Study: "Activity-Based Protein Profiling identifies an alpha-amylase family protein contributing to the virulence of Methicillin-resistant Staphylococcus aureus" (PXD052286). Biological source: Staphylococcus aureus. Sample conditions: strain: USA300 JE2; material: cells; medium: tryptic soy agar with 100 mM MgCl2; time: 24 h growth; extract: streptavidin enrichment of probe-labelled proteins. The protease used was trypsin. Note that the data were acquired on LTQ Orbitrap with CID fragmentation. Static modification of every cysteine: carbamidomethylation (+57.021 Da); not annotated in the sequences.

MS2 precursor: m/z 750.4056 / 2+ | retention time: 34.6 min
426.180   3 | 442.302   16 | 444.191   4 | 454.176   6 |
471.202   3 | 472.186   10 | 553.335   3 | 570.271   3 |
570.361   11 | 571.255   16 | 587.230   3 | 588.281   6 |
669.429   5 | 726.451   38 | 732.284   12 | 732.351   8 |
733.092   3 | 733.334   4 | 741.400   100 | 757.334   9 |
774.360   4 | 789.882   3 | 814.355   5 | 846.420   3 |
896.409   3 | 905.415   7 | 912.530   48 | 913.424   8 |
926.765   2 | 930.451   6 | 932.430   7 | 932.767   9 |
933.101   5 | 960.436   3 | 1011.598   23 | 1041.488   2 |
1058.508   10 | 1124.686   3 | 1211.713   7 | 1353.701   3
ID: QCSIVWGVQPVVK
Conf.: firm
PTMs: only the fixed ones
Elemental formula: C68H110N18O18S
Mass error: +0.0 ppm
Bond coverage: 9 of 12
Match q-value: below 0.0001
Protein match: Pyruvate kinase (pyk, Q99TG5)
Location: 409-421
Species: Staphylococcus aureus
Order not shown by the fragments: Q1-C2, P10-V12
Explained peaks:
y4+	442.302
y5+	570.361
y6+	669.429
y7+	726.451
y8+	912.530
y9+	1011.598
y10+	1124.686
y11+	1211.713
b5+	588.281
b6+	774.360
b8+	930.451
b9+	1058.508
b12+	1353.701
y5-NH3+	553.335
b4-H2O+	471.202
b4-NH3+	472.186
b5-H2O+	570.271
b5-NH3+	571.255
b6-NH3+	757.334
b7-NH3+	814.355
b8-NH3+	913.424
b9-NH3+	1041.488
parent-H2O++	741.400